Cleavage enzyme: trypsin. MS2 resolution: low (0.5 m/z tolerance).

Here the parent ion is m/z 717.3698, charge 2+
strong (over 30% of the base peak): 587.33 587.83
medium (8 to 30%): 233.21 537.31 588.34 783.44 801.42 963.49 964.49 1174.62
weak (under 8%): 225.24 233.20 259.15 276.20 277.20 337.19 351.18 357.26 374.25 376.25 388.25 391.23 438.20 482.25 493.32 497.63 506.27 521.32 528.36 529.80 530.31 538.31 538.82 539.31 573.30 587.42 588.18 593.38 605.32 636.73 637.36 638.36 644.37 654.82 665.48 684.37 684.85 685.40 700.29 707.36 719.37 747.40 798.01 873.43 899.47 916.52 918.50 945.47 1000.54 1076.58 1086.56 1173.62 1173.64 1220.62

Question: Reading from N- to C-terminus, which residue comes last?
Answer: Lysine, i.e. K.

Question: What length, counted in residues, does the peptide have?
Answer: Residue count: 11.

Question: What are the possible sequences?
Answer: FLPLYYFVDEK, 99%

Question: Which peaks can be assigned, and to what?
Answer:
276.20 → y2
391.23 → y3
637.36 → y5
963.49 → y7
1076.58 → y8
1173.62 → y9
587.33 → y9 2+
259.15 → y2-NH3
374.25 → y3-NH3
783.44 → y6-NH3
945.47 → y7-H2O
233.21 → a2

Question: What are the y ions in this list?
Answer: y2, y3, y5, y7, y8 and y9.

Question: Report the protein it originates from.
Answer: Protein HOS4 (HOS4, P40480), residues 897 to 907.

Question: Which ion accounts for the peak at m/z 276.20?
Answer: The peak at m/z 276.20 comes from y2, that is, the last 2 residues (EK), charge 1+.

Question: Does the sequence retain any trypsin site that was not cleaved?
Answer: No, none.